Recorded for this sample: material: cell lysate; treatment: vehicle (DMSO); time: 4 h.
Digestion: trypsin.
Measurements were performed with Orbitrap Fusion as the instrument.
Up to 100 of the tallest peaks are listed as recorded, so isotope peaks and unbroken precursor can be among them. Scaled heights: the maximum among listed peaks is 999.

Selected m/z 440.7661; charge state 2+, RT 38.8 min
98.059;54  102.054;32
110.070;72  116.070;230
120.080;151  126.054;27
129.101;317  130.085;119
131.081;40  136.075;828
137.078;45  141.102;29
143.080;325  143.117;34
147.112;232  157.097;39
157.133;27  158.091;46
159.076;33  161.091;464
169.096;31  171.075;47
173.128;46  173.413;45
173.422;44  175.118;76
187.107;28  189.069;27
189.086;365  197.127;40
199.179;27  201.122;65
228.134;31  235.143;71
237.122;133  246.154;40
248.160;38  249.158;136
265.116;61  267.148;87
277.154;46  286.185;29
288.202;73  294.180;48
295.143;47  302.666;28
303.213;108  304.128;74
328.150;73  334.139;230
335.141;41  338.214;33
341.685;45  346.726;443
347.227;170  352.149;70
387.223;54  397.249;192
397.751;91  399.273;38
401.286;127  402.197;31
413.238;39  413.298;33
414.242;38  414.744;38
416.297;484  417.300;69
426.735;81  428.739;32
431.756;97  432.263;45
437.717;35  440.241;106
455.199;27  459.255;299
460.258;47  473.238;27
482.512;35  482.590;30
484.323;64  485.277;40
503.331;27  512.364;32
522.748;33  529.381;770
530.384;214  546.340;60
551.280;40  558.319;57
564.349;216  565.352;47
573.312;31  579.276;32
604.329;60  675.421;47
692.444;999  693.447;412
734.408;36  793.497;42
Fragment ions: y1 147.112, y2 303.213, y3 416.297, y4 529.381, y5 692.444, y5^2+ 346.726, y6 793.497, y6^2+ 397.249, b2 189.086, b3 352.149, y1-H2O 129.101, y1-NH3 130.085, y2-NH3 286.185, y3-NH3 399.273, y5-NH3 675.421, y5-NH3^2+ 338.214, b2-H2O 171.075, b3-H2O 334.139, a2 161.091, parent-H2O^2+ 431.756, int(TY-CO) 237.122, int(YL-CO) 249.158, int(TY) 265.116, int(YL) 277.154, int(YLIR) 546.340, immonium Y 136.075, immonium Y iso1 137.078, b3-H2O iso1 335.141, y5^2+ iso1 347.227, y6^2+ iso1 397.751, y3 iso1 417.300, y4 iso1 530.384, y5 iso1 693.447
Ranked matches:
1) STYLIRK | 99%
Mods: none; Theoretical neutral mass: 879.5178 Da; Precursor error: -0.2 ppm; Intensity explained: 65%; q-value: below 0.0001; Observed mass: 879.518 Da